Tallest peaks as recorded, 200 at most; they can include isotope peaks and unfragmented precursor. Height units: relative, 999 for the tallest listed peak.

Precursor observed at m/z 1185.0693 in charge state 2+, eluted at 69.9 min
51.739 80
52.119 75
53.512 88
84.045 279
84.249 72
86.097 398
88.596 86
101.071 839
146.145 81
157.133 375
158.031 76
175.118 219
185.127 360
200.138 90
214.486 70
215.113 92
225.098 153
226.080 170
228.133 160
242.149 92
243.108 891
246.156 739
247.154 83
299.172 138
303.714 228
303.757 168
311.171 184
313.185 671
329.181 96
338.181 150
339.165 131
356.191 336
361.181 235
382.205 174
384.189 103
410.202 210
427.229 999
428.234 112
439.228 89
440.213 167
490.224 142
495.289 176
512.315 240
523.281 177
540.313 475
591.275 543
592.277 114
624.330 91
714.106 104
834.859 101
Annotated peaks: 427.229 is b4+ | 243.108 is int. QN | 101.071 is imm Q | 246.156 is y2+ | 313.185 is b3+ | 591.275 is y5+ | 540.313 is b5+ | 86.097 is imm L/I | 157.133 is a2+ | 185.127 is b2+ | 356.191 is int. IQN | 84.045 is imm E-H2O | 512.315 is a5+ | 361.181 is y3+ | 175.118 is y1+ | 410.202 is b4-NH3+ | 311.171 is int. NIT-H2O | 523.281 is b5-NH3+ | 228.133 is int. NI | 490.224 is y4+ | 592.277 is y5+ isotope | 428.234 is b4+ isotope | 329.181 is int. NIT | 242.149 is int. IQ | 215.113 is int. QN-CO | 624.330 is b6-NH3+ | 200.138 is int. NI-CO
Call: AIQNITSFDNTMIDTITEDAR (strong)
Mods: none
Chemical formula: C99H161N27O38S
Calculated monoisotopic mass: 2368.1217 Da
Precursor mass error: +1.0 ppm
Bond coverage: 9 of 20
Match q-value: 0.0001
Source protein: Universal stress protein UspA (FTRO_0040140, A0A3F3HEM5)
Location: 47-67
Species: Fructobacillus tropaeoli

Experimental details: Derived from Fructobacillus tropaeoli. The study examines how the lactic acid bacterium Fructobacillus tropaeoli CRL 2034 makes selenoproteins. Cells were grown with 0 or 5 ppm selenium, and their cell-free extracts were separated by size-exclusion chromatography with selenium detection by ICP-MS. The main selenium peak was then digested and analysed by shotgun proteomics. Experimental condition: strain: CRL 2034; material: cell-free extract; medium: MRSf; time: 24 h growth; extract: size-exclusion chromatography selenium peak fraction, trypsin digest. Proteolytic enzyme: trypsin. Instrument used: Q Exactive HF. Fragmentation used: HCD.